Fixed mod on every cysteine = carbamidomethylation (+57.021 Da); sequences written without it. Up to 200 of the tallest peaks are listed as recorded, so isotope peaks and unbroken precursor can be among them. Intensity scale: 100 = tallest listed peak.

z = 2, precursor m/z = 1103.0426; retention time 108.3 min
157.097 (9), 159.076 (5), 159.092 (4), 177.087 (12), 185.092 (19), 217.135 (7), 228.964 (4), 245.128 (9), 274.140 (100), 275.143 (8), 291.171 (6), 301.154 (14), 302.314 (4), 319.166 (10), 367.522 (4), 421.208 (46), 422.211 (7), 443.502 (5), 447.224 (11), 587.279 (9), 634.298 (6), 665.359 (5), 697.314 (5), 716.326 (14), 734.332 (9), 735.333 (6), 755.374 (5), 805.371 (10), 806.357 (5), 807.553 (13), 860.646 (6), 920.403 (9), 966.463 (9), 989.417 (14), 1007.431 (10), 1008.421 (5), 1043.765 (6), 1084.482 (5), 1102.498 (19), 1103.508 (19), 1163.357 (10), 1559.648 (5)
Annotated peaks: 177.087 -> y2 +SA, 274.140 -> y3 +P, 421.208 -> y4 +F, 319.166 -> b2 +(+42.01)-IY, 447.224 -> b3 +Q, 734.332 -> b6 +GTE, 805.371 -> b7 +A, 920.403 -> b8 +D, 1007.431 -> b9 +S, 159.076 -> y2-H2O, 301.154 -> b2-H2O, 587.279 -> b5-H2O, 716.326 -> b6-H2O, 989.417 -> b9-H2O, 291.171 -> a2, 157.097 -> PS-CO internal, 185.092 -> PS internal, 217.135 -> FP-CO internal, 245.128 -> FP internal, 275.143 -> y3 13C, 422.211 -> y4 13C, 735.333 -> b6 13C
Call: (+42.01)-IYQGTEADSIFSGFLIFPSA
Chance of being right: 35%
Other possibilities: anything else 65%
Neutral mass: 2204.071 Da

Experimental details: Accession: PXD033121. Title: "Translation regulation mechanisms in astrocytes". The biological source of the sample is Mus musculus. Enzymatic digestion was performed using trypsin. How were the spectra acquired? On Q Exactive HF, using HCD.